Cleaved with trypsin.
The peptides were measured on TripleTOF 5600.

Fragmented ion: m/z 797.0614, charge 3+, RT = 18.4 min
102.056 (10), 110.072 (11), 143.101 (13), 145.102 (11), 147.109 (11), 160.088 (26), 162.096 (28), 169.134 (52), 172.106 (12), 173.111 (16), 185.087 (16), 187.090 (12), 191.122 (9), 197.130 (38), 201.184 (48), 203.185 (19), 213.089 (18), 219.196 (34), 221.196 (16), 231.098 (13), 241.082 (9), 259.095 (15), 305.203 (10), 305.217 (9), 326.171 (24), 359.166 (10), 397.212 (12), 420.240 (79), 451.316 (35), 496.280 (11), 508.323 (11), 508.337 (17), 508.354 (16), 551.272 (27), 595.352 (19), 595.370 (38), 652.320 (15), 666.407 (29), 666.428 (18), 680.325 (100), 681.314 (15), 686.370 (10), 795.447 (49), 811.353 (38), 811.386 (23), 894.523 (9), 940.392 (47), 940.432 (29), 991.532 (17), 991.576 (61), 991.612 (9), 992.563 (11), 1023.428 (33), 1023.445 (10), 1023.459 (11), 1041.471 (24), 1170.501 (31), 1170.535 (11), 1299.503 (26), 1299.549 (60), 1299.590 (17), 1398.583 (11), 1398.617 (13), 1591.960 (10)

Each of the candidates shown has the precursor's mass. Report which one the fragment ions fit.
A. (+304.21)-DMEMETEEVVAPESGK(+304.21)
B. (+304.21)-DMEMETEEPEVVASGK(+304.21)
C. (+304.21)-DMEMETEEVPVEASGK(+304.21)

(C)
The matched b and y ions number 14 for A, 12 for B and 17 for C.

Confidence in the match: very strong
Peak assignments:
451.316 → y1
508.337 → y2
595.370 → y3
666.407 → y4
795.447 → y5
894.523 → y6
991.576 → y7
496.280 → y7²⁺
420.240 → b1
551.272 → b2
680.325 → b3
811.353 → b4
940.392 → b5
1041.471 → b6
1170.501 → b7
1299.549 → b8
1398.617 → b9
1023.445 → b6-H2O
652.320 → a3
169.134 → int VP-CO
197.130 → int VP
213.089 → int ET-H2O
231.098 → int ET
326.171 → int EVP
102.056 → imm(E)